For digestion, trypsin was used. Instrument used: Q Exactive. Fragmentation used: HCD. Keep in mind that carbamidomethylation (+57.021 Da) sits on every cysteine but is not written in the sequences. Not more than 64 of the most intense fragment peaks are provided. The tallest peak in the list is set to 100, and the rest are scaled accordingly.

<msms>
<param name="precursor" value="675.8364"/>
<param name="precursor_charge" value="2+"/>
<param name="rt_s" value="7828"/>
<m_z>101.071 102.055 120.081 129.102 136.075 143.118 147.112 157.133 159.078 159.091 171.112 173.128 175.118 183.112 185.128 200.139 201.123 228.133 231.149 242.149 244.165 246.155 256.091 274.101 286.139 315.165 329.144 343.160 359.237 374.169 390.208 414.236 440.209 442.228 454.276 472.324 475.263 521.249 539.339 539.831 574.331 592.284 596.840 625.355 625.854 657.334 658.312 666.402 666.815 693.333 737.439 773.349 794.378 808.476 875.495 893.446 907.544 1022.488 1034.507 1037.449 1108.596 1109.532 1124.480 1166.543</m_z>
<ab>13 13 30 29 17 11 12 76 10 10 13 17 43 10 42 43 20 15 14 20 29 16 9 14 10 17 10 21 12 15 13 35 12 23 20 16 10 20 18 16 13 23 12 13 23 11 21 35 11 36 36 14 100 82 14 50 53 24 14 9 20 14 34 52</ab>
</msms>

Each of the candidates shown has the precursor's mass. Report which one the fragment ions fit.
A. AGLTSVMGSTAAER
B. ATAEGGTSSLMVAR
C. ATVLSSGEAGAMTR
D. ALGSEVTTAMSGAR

ALGSEVTTAMSGAR (D).

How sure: near certain
Fragment ions: immonium E at 102.06, a2+ at 157.13, y1+ at 175.12, b2+ at 185.13, b3+ at 242.15, y2+ at 246.16, int. GSE-H2O at 256.09, int. GSE at 274.10, y4+ at 390.21, b5-H2O+ at 440.21, y5+ at 521.25, y6+ at 592.28, y7+ at 693.33, y8+ at 794.38, y9+ at 893.45, y10+ at 1022.49, y12+ at 1166.54